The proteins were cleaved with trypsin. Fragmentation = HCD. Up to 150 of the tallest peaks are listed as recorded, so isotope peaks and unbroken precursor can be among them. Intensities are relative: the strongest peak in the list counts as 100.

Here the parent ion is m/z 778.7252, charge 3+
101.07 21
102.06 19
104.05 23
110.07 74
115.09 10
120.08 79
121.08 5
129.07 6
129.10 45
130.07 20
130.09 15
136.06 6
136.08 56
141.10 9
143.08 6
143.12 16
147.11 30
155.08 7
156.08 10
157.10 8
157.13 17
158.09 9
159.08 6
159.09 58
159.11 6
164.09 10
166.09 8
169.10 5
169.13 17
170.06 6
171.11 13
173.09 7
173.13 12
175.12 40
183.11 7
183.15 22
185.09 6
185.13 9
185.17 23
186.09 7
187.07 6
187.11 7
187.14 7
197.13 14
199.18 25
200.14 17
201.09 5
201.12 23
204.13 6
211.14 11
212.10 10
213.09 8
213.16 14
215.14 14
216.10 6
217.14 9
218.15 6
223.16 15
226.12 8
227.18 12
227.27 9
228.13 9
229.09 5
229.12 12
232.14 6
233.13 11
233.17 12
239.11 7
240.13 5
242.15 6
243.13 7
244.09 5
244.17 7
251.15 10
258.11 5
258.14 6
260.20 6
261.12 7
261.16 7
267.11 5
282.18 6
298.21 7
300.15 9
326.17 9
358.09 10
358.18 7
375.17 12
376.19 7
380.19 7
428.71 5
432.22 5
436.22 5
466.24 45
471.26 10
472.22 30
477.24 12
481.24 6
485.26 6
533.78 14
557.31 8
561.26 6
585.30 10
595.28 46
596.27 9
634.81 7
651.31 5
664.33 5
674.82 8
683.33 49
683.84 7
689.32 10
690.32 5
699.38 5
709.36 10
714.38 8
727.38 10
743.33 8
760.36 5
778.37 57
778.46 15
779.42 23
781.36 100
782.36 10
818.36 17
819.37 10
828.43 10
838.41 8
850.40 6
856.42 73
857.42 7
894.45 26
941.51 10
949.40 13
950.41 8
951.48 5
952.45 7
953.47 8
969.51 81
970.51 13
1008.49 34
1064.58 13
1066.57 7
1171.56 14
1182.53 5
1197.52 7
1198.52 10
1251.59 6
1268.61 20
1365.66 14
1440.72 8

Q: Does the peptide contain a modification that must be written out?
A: No modification to report.

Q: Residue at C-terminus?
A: Arginine, R.

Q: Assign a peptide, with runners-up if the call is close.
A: IFDLTHEIPPYNIWEGAYR
ID confidence: near certain

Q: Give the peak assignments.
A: y1 at 175.12, y4 at 466.24, y5 at 595.28, y6 at 781.36, y7 at 894.45, y8 at 1008.49, y9 at 1171.56, y10 at 1268.61, y10^2+ at 634.81, y11 at 1365.66, y11^2+ at 683.33, b2 at 261.16, b3 at 376.19, b6 at 727.38, b7 at 856.42, b7^2+ at 428.71, b8 at 969.51, b8^2+ at 485.26, b9^2+ at 533.78, b12 at 1440.72, y1-17 at 158.09, y10-17 at 1251.59, y11-17^2+ at 674.82, b3-18 at 358.18, b4-18 at 471.26, b6-18 at 709.36, b7-18 at 838.41, a2 at 233.17, a6 at 699.38, a7 at 828.43, a8 at 941.51, int GA-28 at 101.07, int GA at 129.07, int EG-28 at 159.08, int IP-28 at 183.15, int EG at 187.07, int LT-28 at 187.14, int LT-18 at 197.13, int NI-28 at 200.14, int DL-28 at 201.12, int IP at 211.14, int LT at 215.14, int NI at 228.13, int DL at 229.12, int PY-28 at 233.13, int TH at 239.11, int EI at 243.13, int EGA at 258.11, int PY at 261.12, int HE at 267.11, int PYN at 375.17, int HEI at 380.19, int PPYN at 472.22, int LTHE at 481.24, int PPYNI at 585.30, imm(E) at 102.06, imm(H) at 110.07, imm(F) at 120.08, imm(Y) at 136.08, imm(W) at 159.09, imm(F) 13C at 121.08, y11^2+ 13C at 683.84, y6 13C at 782.36, b7 13C at 857.42, b8 13C at 970.51

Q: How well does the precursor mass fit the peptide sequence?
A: Using the theoretical m/z of 778.7233, one obtains an error of +2.4 ppm.

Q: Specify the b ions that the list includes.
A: b2, b3, b6, b7, b8, b9 and b12.